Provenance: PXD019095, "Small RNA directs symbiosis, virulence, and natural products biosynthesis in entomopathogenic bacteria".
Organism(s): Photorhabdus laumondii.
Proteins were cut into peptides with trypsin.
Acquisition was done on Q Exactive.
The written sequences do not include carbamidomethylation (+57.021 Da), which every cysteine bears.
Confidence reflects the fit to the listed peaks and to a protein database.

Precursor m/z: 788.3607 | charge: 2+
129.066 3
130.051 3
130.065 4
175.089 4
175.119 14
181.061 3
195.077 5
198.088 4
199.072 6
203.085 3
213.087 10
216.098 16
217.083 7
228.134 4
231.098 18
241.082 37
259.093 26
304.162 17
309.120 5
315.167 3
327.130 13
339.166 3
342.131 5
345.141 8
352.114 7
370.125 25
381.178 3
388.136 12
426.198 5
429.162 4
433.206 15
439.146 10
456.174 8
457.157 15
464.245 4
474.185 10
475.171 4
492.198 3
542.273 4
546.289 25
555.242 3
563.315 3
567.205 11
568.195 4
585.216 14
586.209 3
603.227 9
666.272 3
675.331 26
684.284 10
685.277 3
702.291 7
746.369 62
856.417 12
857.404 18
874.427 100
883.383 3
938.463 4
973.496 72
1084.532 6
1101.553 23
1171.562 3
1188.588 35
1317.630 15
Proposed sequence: EEESQVQAELEER [99%]
Modified residues: none
Precursor mass error: +0.5 ppm
Intensity explained: 85%
Backbone bonds with an ion: 11 of 12
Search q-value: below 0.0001
Protein match: DNA-binding protein (GPY51_17440, A0A6L9JMI1)
Taxon: Photorhabdus laumondii
Annotation:
129.066 3 ?
130.051 3 ?
130.065 4 ?
175.089 4 ?
175.119 14 y1
181.061 3 ?
195.077 5 ?
198.088 4 SQ-H2O internal
199.072 6 ES-H2O internal
203.085 3 ?
213.087 10 ?
216.098 16 SQ internal
217.083 7 ES internal
228.134 4 QV internal
231.098 18 a2
241.082 37 b2-H2O
259.093 26 b2
304.162 17 y2
309.120 5 ?
315.167 3 SQV internal
327.130 13 ESQ-H2O internal
339.166 3 ?
342.131 5 ?
345.141 8 ESQ internal
352.114 7 ?
370.125 25 b3-H2O
381.178 3 ?
388.136 12 b3
426.198 5 ?
429.162 4 ?
433.206 15 y3
439.146 10 ?
456.174 8 ?
457.157 15 b4-H2O
464.245 4 ?
474.185 10 EESQ internal
475.171 4 b4
492.198 3 ?
542.273 4 y9-H2O++
546.289 25 y4
555.242 3 ?
563.315 3 ?
567.205 11 ?
568.195 4 ?
585.216 14 b5-H2O
586.209 3 ?
603.227 9 b5
666.272 3 ?
675.331 26 y5
684.284 10 b6-H2O
685.277 3 b6-H2O isotope
702.291 7 b6
746.369 62 y6
856.417 12 y7-H2O
857.404 18 y7-NH3
874.427 100 y7
883.383 3 b8-H2O
938.463 4 ?
973.496 72 y8
1084.532 6 y9-NH3
1101.553 23 y9
1171.562 3 y10-NH3
1188.588 35 y10
1317.630 15 y11